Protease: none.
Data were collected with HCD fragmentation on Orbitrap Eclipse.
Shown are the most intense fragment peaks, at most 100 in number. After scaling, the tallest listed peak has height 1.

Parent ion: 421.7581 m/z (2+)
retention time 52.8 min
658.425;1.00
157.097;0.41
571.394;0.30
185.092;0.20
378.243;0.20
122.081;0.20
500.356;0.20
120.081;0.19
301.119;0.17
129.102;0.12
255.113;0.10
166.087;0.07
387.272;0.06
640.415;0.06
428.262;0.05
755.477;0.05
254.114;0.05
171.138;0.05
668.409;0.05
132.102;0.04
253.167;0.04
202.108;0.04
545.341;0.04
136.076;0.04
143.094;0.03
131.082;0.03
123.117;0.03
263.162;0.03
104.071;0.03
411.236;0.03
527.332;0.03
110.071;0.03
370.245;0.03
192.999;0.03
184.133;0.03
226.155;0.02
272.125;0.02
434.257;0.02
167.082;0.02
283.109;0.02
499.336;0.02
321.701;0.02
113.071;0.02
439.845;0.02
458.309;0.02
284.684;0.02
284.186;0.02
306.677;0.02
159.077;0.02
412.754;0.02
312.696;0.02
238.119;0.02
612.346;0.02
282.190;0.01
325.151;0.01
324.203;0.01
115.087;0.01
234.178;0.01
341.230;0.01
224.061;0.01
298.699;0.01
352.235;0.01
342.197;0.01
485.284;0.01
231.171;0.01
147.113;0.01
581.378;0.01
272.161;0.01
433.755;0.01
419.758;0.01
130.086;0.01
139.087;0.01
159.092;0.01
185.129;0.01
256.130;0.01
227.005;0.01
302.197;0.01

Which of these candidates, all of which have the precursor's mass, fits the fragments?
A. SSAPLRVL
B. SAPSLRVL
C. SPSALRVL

Select C (SPSALRVL).

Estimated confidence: high
Peak annotations:
ion	m/z
internal SA-CO	131.082
y1	132.102
a2	157.097
internal SA	159.077
b2-H2O	167.082
b2	185.092
internal AL	185.129
y2	231.171
internal PSA-H2O	238.119
b3-H2O	254.114
internal PSA	256.130
b3	272.125
internal SAL	272.161
b6++	306.677
b4-H2O	325.151
internal ALR	341.230
y3-NH3	370.245
y7++	378.243
y3	387.272
prec-H2O++	412.754
internal SALR	428.262
y4	500.356
y5	571.394
b6	612.346
y6-H2O	640.415
y6	658.425
y7	755.477